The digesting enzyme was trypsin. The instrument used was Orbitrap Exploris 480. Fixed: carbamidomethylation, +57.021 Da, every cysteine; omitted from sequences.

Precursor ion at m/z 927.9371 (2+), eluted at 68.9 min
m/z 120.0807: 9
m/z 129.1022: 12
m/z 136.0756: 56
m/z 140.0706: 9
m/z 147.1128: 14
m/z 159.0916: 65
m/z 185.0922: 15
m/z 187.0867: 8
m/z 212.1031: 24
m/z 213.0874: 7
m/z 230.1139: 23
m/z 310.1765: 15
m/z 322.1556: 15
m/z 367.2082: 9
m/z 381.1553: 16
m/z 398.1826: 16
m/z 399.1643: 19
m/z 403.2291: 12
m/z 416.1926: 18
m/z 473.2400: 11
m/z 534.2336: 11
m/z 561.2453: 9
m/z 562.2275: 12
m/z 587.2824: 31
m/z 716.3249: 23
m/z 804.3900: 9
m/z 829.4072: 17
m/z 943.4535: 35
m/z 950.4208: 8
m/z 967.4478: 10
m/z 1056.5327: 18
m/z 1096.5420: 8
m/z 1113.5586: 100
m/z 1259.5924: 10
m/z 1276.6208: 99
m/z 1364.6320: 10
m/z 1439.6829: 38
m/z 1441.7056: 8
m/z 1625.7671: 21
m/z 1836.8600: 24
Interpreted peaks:
y1-18 129.10
immonium Y 136.08
y1 147.11
immonium W 159.09
b2-18 212.10
b2-17 213.09
b2 230.11
y2 310.18
b3-18 398.18
b3-17 399.16
b3 416.19
y3 473.24
b4-18 561.25
b4-17 562.23
y4 587.28
y5 716.32
y6 829.41
y7 943.45
y8 1056.53
y9 1113.56
y10-17 1259.59
y10 1276.62
b11-18 1364.63
y11 1439.68
y12 1625.77
Call: QTWYYGLNLENYYK (confidence 0.99)
Mods: none
Elemental formula: C89H119N19O25
Error: -1.5 ppm
Matched intensity: 81%
Backbone bonds with an ion: 12 of 13
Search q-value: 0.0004
Observed mass: 1853.860 Da